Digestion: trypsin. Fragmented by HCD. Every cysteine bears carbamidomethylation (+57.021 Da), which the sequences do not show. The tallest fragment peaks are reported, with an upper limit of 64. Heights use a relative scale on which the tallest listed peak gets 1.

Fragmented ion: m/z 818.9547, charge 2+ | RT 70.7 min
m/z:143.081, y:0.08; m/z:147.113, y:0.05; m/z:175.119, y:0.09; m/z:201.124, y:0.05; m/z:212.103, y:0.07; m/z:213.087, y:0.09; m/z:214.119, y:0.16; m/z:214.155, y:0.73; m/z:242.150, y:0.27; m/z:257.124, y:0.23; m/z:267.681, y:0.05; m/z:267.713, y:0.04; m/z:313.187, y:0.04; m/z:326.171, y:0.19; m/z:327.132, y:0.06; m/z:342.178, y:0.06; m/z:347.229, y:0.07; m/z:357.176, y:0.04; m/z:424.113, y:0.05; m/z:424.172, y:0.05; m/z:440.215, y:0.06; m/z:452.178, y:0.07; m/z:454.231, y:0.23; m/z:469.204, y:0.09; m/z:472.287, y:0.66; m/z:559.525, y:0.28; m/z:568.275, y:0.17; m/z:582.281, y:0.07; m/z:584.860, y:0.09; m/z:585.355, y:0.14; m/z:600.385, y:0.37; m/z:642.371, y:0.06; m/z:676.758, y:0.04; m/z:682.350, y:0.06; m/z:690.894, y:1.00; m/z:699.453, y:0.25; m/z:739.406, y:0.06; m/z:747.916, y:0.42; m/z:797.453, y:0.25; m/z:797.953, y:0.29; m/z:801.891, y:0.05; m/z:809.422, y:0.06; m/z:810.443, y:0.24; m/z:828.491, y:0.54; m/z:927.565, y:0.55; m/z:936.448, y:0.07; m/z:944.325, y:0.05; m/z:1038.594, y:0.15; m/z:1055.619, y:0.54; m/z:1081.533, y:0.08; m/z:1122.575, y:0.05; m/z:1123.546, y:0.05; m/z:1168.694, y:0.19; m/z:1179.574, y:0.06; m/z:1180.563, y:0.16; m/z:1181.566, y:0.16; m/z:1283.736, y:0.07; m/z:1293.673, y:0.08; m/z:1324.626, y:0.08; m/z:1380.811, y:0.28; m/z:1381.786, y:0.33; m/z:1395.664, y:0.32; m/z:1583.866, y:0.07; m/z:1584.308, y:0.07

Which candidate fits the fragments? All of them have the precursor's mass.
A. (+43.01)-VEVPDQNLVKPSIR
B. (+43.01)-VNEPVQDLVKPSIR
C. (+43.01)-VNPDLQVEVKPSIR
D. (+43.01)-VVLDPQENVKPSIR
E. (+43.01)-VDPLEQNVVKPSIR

Choose C, (+43.01)-VNPDLQVEVKPSIR. Matched b and y ion counts: 6 for A, 12 for B, 18 for C, 7 for D and 6 for E.

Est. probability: 99%
Assignments: 143.081 -> b1, 175.119 -> y1, 201.124 -> internal-SI, 212.103 -> internal-NP, 213.087 -> internal-PD, 214.155 -> internal-LQ-CO, 242.150 -> internal-LQ, 257.124 -> b2, 313.187 -> internal-KPS, 326.171 -> internal-PDL, 327.132 -> internal-NPD, 357.176 -> internal-DLQ, 440.215 -> internal-NPDL, 452.178 -> b4-NH3, 454.231 -> internal-PDLQ, 469.204 -> b4, 472.287 -> y4, 582.281 -> b5, 584.860 -> y10 2+, 600.385 -> y5, 642.371 -> y11 2+, 690.894 -> y12 2+, 699.453 -> y6, 739.406 -> y13-NH3 2+, 747.916 -> y13 2+, 809.422 -> b7, 810.443 -> parent-NH3 2+, 828.491 -> y7, 927.565 -> y8, 1038.594 -> y9-NH3, 1055.619 -> y9, 1168.694 -> y10, 1283.736 -> y11